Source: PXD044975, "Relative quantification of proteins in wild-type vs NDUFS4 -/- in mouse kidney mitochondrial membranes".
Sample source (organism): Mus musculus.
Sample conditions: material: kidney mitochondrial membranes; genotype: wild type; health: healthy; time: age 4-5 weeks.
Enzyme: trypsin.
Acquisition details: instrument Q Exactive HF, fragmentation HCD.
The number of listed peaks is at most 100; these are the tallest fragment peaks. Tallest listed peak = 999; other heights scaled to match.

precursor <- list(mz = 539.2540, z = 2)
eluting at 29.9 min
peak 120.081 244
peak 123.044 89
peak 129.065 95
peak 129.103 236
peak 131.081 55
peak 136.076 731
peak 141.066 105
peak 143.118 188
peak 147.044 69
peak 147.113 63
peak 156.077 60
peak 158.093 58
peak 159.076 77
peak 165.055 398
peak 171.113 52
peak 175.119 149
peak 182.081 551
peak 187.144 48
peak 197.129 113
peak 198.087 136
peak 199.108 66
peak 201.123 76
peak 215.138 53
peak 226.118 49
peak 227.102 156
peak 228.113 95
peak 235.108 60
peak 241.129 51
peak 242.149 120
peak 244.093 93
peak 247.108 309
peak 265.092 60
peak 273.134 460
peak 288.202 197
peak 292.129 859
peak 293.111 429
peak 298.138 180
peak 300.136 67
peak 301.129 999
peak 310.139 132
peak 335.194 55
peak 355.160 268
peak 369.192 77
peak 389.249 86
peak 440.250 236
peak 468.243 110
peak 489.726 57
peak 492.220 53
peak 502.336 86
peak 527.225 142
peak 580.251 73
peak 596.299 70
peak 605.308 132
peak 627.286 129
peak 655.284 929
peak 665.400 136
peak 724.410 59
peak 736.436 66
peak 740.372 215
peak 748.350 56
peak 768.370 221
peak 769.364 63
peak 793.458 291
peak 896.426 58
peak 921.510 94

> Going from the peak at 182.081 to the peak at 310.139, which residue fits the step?
The spacing comes out at 128.058. That corresponds to glutamine (Q), residue mass 128.059.

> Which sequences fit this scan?
HYPEAGIQY, secure

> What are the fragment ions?
182.081 y_1, 310.139 y_2, 301.129 b_2, 527.225 b_4, 655.284 b_6, 768.370 b_7, 896.426 b_8, 292.129 y_2-H2O, 293.111 y_2-NH3, 580.251 b_5-H2O, 273.134 a_2, 627.286 a_6, 740.372 a_7, 129.065 internal AG, 143.118 internal GI-CO, 171.113 internal GI, 199.108 internal PE-CO, 227.102 internal PE, 242.149 internal IQ, 298.138 internal PEA, 355.160 internal PEAG, 468.243 internal PEAGI, 136.076 imm(Y)

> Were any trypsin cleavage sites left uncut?
No.

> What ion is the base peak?
m/z 301.129, ion b_2, the first 2 residues (HY), charge 1+.